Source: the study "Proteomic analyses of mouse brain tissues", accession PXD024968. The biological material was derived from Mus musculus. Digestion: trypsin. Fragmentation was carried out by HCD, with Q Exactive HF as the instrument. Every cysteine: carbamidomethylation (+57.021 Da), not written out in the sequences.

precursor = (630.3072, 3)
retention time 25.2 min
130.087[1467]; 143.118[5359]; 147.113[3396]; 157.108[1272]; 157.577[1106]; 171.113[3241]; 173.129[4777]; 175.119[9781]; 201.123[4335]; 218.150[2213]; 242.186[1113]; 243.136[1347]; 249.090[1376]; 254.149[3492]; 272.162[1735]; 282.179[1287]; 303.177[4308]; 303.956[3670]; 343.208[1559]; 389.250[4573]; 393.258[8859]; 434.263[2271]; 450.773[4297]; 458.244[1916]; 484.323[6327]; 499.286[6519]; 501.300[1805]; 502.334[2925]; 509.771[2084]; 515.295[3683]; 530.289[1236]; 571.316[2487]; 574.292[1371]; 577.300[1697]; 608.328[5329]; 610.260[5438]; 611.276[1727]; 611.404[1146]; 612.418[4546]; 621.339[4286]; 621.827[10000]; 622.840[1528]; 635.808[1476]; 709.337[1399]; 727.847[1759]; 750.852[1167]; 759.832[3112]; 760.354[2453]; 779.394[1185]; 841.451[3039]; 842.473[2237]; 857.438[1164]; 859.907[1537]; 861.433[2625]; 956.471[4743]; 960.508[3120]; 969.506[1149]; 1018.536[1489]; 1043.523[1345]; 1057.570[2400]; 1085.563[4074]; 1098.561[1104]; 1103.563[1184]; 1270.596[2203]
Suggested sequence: AVTVTM[Oxidation]GDEQGNVHSSLK
Probability: 99%
Mods: oxidation on M6; Bonds covered: 10 of 17; Residues whose order the peaks leave open: A1-V2, T5-M6, G7-D8, G11-V13, S15-L17
Ion assignments:
ion	m/z
a2	143.118
b3-18	254.149
y1	147.113
b2	171.113
y14^2	759.832
y8	841.451
y5	571.316
y4	434.263
y12	1270.596
y14-64^2	727.847
b3	272.162
y16^2	859.907
y12^2	635.808
y1-17	130.087
y14-18^2	750.852
y9	969.506
y2-18	242.186
y10	1098.561